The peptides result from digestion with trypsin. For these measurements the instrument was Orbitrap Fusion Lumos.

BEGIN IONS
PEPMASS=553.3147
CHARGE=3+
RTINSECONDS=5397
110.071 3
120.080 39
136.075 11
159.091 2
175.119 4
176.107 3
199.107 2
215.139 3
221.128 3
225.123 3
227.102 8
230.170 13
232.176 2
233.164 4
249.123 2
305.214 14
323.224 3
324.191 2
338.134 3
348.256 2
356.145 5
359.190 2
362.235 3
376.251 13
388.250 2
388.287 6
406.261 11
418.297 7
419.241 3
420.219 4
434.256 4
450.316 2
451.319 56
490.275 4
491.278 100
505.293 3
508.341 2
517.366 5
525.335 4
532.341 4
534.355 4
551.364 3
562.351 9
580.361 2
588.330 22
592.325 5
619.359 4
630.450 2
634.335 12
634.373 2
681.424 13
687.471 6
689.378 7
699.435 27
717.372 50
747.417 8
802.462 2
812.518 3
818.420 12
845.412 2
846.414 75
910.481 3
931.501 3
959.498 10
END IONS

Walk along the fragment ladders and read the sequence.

With a charge of 3+, the precursor at m/z 553.3147 amounts to 1656.922 Da as a neutral molecule.

y ions in order from the C-terminus, measured from water plus a proton (19.018):
y1 451.319: +432.301 = K(+304.21)
y3 699.435: +248.116 = tentatively F + T, order unknown
y4 812.518: +113.083 = L/I
Remainder from the last y ion to MH+: 845.41 = an unassigned stretch

The b-ion series, read from the N-terminus, with a start of 1.007 (one proton):
b1 376.251: +375.244 = A with the terminal +304.21
b2 491.278: +115.027 = D
b3 588.330: +97.052 = P
b4 717.372: +129.042 = E
b5 846.414: +129.042 = E
b6 959.498: +113.084 = L/I
Interval from the last b ion to the full peptide (MH+ less H2O): 680.42 = an unassigned stretch

Partial sequence: (tmtpro)-ADPEEL<248.116>K(tmtpro). L is written for L/I.

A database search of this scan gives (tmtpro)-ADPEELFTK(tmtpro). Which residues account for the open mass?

- FT: calculated 248.116, observed 248.116
The whole peptide comes to 1656.922 Da, against 1656.922 measured.

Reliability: 0.99
Explained peaks: 451.319 y1 +K(tmtpro) | 699.435 y3 +FT | 812.518 y4 +L | 376.251 b1 +(tmtpro)-A | 491.278 b2 +D | 588.330 b3 +P | 717.372 b4 +E | 846.414 b5 +E | 959.498 b6 +L | 534.355 y2-18 | 681.424 y3-18 | 348.256 a1 | 689.378 a4 | 818.420 a5 | 931.501 a6 | 199.107 internal PE-28 | 221.128 internal FT-28 | 227.102 internal PE | 249.123 internal FT | 338.134 internal PEE-18 | 356.145 internal PEE | 120.080 Imm-F | 305.214 cleaved tag